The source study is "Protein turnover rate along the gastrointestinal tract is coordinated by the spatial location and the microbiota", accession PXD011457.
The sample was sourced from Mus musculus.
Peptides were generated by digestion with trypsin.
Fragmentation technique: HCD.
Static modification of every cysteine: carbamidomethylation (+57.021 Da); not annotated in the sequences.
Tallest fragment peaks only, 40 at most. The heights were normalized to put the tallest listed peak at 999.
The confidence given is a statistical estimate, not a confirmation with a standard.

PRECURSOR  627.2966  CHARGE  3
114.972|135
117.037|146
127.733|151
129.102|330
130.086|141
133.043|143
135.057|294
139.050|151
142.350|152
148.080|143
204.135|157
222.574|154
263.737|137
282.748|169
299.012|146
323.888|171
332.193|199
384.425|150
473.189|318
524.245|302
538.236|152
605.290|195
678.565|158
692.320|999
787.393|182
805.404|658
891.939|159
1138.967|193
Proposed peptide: NKRDQCCIISGESGAGK, strong
Modified residues: only the fixed ones
Monoisotopic mass: 1878.8676 Da
Precursor error: +0.2 ppm
Matched intensity: 52%
Backbone bonds with an ion: 5 of 16
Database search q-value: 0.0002
Species: Mus musculus
Observed mass: 1878.868 Da
Peak annotations: y1-H2O 129.102, y1-NH3 130.086, imm C(cam) 133.043, y2 204.135, y4 332.193, b7-NH3++ 473.189, y7 605.290, y8 692.320, y9-H2O 787.393, y9 805.404